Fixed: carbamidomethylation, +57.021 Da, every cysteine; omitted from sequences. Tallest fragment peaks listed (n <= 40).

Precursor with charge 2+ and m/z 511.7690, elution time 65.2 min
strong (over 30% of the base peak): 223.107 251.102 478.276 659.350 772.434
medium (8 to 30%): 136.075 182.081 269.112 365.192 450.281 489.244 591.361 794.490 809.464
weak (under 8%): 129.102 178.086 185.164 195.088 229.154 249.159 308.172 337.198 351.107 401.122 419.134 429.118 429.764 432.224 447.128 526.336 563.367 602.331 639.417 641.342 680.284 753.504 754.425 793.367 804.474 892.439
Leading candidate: SYIGLGHIY
Probability correct: 99%
Other candidates: none
Elemental formula: C49H71N11O13
Matched intensity: 65%
Cleavages seen: 6 of 8
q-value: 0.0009
Protein's organism: Homo sapiens
Measured neutral mass: 1021.523 Da
Assigned peaks: y1 at 182.08; y3 at 432.22; y4 at 489.24; y5 at 602.33; y6 at 659.35; y7 at 772.43; b2 at 251.10; a2 at 223.11; internal-GH at 195.09; internal-LGH at 308.17; internal-GLGH at 365.19; imm(Y) at 136.08

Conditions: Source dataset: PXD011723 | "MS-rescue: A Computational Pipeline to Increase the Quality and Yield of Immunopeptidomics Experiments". In terms of species, the sample is from Homo sapiens. Peptides analyzed as is, no protease digest. Instrument for these spectra: Orbitrap Fusion Lumos.